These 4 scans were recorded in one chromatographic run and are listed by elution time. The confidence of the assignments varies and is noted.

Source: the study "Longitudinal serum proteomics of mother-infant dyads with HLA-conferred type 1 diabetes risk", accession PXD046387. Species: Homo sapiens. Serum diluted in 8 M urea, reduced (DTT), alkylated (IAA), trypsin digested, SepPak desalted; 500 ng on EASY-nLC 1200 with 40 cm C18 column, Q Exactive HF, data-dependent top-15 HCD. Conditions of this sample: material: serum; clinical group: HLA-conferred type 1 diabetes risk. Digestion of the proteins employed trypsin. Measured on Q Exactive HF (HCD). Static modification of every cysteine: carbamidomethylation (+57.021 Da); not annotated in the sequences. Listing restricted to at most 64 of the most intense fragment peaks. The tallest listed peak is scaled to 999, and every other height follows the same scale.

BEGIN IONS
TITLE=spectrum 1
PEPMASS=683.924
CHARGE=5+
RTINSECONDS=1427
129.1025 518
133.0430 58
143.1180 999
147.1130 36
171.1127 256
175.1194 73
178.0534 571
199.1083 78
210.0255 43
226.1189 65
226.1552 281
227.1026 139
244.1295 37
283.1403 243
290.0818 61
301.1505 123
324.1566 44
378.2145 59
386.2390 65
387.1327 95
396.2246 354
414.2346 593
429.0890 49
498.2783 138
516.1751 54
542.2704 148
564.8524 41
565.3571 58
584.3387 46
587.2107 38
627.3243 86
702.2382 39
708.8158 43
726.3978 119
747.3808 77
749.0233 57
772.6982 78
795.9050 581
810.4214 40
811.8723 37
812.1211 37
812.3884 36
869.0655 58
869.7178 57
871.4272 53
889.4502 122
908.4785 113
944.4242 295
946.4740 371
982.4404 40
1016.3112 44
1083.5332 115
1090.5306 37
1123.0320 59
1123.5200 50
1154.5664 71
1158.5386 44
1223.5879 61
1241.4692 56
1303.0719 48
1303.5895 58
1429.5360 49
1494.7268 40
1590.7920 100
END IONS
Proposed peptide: no confident match

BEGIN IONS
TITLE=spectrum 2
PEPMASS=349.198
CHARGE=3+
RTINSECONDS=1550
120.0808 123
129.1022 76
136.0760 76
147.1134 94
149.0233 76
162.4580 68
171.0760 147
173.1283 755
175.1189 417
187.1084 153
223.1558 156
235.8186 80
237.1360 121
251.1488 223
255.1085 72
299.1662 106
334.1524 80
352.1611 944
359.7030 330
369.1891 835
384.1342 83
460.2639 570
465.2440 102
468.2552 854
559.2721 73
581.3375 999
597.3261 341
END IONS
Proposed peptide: IDVHLVPD[Dehydrated]R (prob. 90%)
Molecular formula: C47H76N14O13
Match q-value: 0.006
Protein match: Complement factor H (CFH, P08603)
Fragment assignments:
175.12 → y1
223.16 → internal HL-CO
237.14 → internal VH
251.15 → internal HL
255.11 → y2-NH3
352.16 → y3-NH3
359.70 → y6²⁺
369.19 → y3
465.24 → b4
468.26 → y4
581.34 → y5

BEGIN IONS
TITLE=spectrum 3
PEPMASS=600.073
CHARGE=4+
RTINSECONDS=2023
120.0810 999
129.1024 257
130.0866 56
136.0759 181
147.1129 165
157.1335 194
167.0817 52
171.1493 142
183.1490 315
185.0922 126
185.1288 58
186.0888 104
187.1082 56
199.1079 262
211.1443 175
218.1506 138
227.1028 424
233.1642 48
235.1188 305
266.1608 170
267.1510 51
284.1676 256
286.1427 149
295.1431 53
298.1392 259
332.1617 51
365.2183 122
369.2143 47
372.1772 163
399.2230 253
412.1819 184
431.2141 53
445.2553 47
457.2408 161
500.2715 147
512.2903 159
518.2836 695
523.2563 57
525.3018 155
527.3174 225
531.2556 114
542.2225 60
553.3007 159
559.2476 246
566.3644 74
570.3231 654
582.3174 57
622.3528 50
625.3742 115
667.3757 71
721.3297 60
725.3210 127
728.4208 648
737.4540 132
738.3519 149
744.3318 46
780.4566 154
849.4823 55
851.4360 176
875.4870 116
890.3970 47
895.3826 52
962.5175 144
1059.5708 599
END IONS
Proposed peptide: [Carbamyl]-KGEVLPLPEANFPSFPLPHHK (prob. 20%); K[Carbamyl]GEVLPLPEANFPSFPLPHHK (prob. 5%)
The fragments leave the site open.
Fragment assignments under the best match:
120.08 → immonium F
129.10 → y1-H2O
130.09 → y1-NH3
147.11 → y1
167.08 → internal PS-H2O
183.15 → internal LP-CO
185.09 → internal PS
186.09 → internal AN
199.11 → internal PE-CO
211.14 → internal LP
227.10 → internal PE
235.12 → internal PH
266.16 → y2-H2O
284.17 → y2
298.14 → internal PEA
332.16 → internal FPS
372.18 → internal PHH
399.22 → internal GEVL
412.18 → internal PEAN
445.26 → internal PLPH
457.24 → b4
500.27 → y4-H2O
518.28 → y4
553.30 → b5-NH3
559.25 → internal PEANF
570.32 → b5
582.32 → internal PLPHH
667.38 → b6
728.42 → y6
780.46 → b7
875.49 → y7
962.52 → y8
1059.57 → y9

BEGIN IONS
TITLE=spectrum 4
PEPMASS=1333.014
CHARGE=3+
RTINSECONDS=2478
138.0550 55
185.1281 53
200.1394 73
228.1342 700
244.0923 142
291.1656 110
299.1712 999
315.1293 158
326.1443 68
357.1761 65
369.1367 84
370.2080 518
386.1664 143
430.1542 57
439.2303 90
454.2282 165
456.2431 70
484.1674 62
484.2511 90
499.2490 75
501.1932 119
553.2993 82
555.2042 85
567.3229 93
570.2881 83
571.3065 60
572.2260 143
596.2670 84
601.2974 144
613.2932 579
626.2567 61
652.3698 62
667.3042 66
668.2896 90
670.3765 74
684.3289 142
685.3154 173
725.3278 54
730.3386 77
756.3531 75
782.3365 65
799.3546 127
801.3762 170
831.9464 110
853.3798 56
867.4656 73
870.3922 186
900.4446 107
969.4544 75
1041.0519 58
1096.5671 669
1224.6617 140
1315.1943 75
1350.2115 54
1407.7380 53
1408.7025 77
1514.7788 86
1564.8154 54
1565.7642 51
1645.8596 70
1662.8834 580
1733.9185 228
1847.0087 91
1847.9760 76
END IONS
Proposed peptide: [Carbamyl]-AIAANEADAVTLDAGLVYDAYLAPNNLKPVVAEFYGSK (prob. 90%)
Molecular formula: C181H278N44O58
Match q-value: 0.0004
Protein match: Serotransferrin (TF, P02787)
Fragment assignments:
185.13 → internal IA
200.14 → a2
228.13 → b2
244.09 → internal NE
291.17 → y3
299.17 → b3
315.13 → internal ANE
326.14 → internal PNN
357.18 → internal ADAV
370.21 → b4
386.17 → internal AANE
430.15 → internal NEAD
439.23 → internal PNNL
454.23 → y4
484.25 → b5
567.32 → internal PNNLK
596.27 → b6-NH3
601.30 → y5
613.29 → b6
667.30 → b7-NH3
684.33 → b7
730.34 → y6
782.34 → b8-NH3
799.35 → b8
801.38 → y7
831.95 → y15²⁺
867.47 → y16²⁺
870.39 → b9
900.44 → y8
969.45 → b10
1041.05 → y19²⁺
1096.57 → y10
1224.66 → y11
1350.21 → y25²⁺
1514.78 → y28²⁺
1645.86 → y15-NH3
1662.88 → y15
1733.92 → y16
1847.01 → y17